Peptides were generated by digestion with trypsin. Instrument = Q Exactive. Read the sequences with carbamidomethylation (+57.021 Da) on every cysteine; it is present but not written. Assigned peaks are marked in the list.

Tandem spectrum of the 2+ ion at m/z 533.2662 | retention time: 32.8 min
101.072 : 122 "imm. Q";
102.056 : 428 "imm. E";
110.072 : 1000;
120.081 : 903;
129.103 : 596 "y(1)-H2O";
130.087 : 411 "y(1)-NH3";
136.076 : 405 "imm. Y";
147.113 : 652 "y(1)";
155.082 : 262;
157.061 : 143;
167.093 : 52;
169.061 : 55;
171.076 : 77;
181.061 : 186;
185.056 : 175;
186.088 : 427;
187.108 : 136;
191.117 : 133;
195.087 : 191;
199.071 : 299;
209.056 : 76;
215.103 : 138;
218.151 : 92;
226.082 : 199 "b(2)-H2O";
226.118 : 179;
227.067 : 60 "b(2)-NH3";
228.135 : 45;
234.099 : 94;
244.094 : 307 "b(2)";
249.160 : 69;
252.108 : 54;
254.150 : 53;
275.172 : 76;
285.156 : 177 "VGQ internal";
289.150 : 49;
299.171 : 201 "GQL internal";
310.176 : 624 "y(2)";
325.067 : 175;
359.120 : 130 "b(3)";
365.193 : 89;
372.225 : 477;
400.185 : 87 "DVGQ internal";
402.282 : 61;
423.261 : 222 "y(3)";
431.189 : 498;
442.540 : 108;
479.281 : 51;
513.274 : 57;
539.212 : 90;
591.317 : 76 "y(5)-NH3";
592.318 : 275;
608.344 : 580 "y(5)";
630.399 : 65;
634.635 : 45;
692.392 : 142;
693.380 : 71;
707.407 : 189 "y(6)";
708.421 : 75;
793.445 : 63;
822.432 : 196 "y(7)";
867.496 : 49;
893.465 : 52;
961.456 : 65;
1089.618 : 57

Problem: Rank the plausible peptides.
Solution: NEDVGQLYK (almost certain)
Likely interfering peptide: HGGLLNVPGAK (2+, m/z 531.81): b(2) 195.087, y(2) 218.151, b(3) 252.108, y(3) 275.172, b(4) 365.193, y(4) 372.225, b(6) 592.318